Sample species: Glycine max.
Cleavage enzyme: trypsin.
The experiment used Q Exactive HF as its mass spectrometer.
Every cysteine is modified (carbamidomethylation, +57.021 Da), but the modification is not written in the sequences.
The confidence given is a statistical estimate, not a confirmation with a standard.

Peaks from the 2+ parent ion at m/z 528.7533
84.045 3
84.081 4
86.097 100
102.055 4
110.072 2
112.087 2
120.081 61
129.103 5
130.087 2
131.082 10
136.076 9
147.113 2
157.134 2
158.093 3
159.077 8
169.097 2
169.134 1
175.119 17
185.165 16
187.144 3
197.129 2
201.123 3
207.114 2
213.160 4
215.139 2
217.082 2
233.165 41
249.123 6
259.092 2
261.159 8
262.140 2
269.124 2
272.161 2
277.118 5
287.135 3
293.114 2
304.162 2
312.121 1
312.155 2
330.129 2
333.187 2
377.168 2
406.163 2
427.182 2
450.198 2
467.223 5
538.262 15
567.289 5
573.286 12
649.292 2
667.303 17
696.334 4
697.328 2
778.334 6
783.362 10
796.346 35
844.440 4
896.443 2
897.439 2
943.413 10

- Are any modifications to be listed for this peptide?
  No.

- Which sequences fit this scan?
  LFEEAYER
Estimated confidence: almost certain
Close rivals: none close

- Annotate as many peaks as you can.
  y1 at 175.119 | y2 at 304.162 | y3 at 467.223 | y4 at 538.262 | y5 at 667.303 | y6 at 796.346 | y7 at 943.413 | b2 at 261.159 | y1-NH3 at 158.093 | y2-NH3 at 287.135 | y3-NH3 at 450.198 | y5-H2O at 649.292 | y6-H2O at 778.334 | a2 at 233.165 | FE-CO internal at 249.123 | EE internal at 259.092 | FE internal at 277.118 | YE internal at 293.114 | EEA-H2O internal at 312.121 | EEA internal at 330.129 | FEE internal at 406.163 | immonium E-H2O at 84.045 | immonium L/I at 86.097 | immonium E at 102.055 | immonium R-NH3 at 112.087 | immonium F at 120.081 | immonium Y at 136.076

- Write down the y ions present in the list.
  y1, y2, y3, y4, y5, y6 and y7.

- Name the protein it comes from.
  Small ribosomal subunit protein bS1c (LOC100812847, C6T883), residues 60 to 67 (not unique: other genes encoding it, 1).